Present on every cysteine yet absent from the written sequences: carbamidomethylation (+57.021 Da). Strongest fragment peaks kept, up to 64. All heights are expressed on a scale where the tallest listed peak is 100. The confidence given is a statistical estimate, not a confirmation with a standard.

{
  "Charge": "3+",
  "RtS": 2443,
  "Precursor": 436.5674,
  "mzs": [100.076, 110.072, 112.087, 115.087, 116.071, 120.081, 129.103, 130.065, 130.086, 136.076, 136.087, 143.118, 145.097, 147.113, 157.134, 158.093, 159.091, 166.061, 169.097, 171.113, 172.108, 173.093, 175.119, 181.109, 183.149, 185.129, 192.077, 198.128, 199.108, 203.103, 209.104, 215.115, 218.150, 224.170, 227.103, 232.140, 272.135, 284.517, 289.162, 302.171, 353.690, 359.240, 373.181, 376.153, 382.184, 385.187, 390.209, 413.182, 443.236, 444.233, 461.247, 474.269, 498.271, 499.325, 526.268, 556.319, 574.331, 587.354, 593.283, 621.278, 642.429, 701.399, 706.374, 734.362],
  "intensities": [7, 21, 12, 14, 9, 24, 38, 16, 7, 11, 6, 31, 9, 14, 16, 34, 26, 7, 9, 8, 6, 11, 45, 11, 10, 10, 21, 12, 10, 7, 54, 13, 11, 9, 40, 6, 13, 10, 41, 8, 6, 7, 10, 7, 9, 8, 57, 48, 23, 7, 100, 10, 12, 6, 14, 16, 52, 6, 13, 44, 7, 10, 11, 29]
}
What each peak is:
175.119,y1 +R
232.140,y2 +G
289.162,y3 +G
390.209,y4 +T
461.247,y5 +A
574.331,y6 +L
209.104,b2 +AH
621.278,b5 +PEW
734.362,b6 +I
158.093,y1-17
215.115,y2-17
272.135,y3-17
373.181,y4-17
443.236,y5-18
556.319,y6-18
181.109,a2
593.283,a5
145.097,AT-28 internal
157.134,LA-28 internal
173.093,AT internal
185.129,LA internal
199.108,PE-28 internal
227.103,PE internal
413.182,PEW internal
526.268,PEWI internal
110.072,imm. H
112.087,imm. R-17
159.091,imm. W
Suggested sequence: AHPEWILATGGR [very high, 99%]
Elemental formula: C59H90N18O16
Calculated mass: 1306.6782 Da
Matched intensity: 66%
Observed mass: 1306.680 Da
Residues whose order the peaks leave open: A1-H2, P3-W5

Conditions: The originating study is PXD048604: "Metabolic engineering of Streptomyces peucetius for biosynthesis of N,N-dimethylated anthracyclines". The sample under study is from Streptomyces peucetius subsp. caesius. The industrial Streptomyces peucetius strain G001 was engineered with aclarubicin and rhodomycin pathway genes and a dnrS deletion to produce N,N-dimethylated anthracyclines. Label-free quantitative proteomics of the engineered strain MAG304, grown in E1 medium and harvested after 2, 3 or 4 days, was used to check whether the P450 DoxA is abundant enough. Proteolysis was carried out with trypsin. Spectra were recorded on Q Exactive HF using HCD fragmentation.